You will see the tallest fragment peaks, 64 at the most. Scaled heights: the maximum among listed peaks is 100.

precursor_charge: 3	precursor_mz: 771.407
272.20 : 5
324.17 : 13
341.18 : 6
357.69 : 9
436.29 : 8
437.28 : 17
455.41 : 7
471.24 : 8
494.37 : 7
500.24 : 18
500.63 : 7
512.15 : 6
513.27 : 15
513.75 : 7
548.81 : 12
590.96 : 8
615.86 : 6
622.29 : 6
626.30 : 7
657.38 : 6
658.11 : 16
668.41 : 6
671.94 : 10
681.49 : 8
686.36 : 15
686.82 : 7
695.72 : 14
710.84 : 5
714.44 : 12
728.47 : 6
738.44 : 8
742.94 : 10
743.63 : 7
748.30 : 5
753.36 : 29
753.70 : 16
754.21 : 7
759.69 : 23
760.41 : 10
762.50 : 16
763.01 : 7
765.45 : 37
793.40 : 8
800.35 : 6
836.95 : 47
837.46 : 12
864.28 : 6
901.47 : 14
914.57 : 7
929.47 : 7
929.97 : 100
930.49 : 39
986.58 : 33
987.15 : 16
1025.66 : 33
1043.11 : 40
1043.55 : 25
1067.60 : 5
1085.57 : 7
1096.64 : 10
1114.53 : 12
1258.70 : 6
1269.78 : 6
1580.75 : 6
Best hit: QVLLGESTTSSIAPVDGWAKPR (99%)
Chemical formula: C102H166N28O33 | Calculated monoisotopic mass: 2311.2172 Da | Intensity explained: 54% | Bond coverage: 13 of 21 | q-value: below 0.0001 | Order taken from the database: Q1-V2, S10-I12, P14-D16, A19-K20, P21-R22
Interpreted peaks: y2 (272.20) | b3-17 (324.17) | b3 (341.18) | y6(2+) (357.69) | b4-18 (436.29) | b4-17 (437.28) | y4 (471.24) | b5-17 (494.37) | y9(2+) (513.27) | y10(2+) (548.81) | b6-18 (622.29) | y5 (657.38) | y19(3+) (658.11) | y6 (714.44) | prec-18(3+) (765.45) | y15(2+) (793.40) | y16(2+) (836.95) | y17(2+) (901.47) | b9 (929.47) | y18(2+) (929.97) | y19(2+) (986.58) | y9 (1025.66) | y20(2+) (1043.11) | b11-18 (1085.57) | y10 (1096.64) | b13-18 (1269.78)

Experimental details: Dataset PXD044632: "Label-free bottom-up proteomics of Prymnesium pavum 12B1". Sampled organism(s): Prymnesium parvum. The sample: strain: 12B1; material: lyophilized cell pellet; extract: tryptic peptides (urea/SDS lysate). The peptides result from digestion with trypsin. Spectra from Orbitrap Fusion, fragmentation method CID. Fragment masses are of low resolution, good to about 0.5 m/z.